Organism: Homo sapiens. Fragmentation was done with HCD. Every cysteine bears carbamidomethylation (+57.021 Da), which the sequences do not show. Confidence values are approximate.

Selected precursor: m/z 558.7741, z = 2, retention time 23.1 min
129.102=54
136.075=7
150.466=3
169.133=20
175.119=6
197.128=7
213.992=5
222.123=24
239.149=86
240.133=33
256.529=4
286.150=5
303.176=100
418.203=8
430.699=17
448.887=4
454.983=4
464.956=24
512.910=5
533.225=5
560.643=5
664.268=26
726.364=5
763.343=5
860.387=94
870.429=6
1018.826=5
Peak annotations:
175.119  y1 +R
303.176  y2 +Q
418.203  y3 +D
533.225  y4 +D
664.268  y5 +M
763.343  y6 +V
860.387  y7 +P
430.699  y7^2+
286.150  y2-NH3
239.149  b2-H2O
240.133  b2-NH3
169.133  internal-PV-CO
197.128  internal-PV
Rank 1: QKPVMDDQR
Estimated probability: 0.99
Bond coverage: 7 of 8; Protein match: HLA class II histocompatibility antigen gamma chain (CD74, P04233); Position in protein: 13-21; Precursor neutral mass: 1115.534 Da; Stretches of unproven order: Q1-K2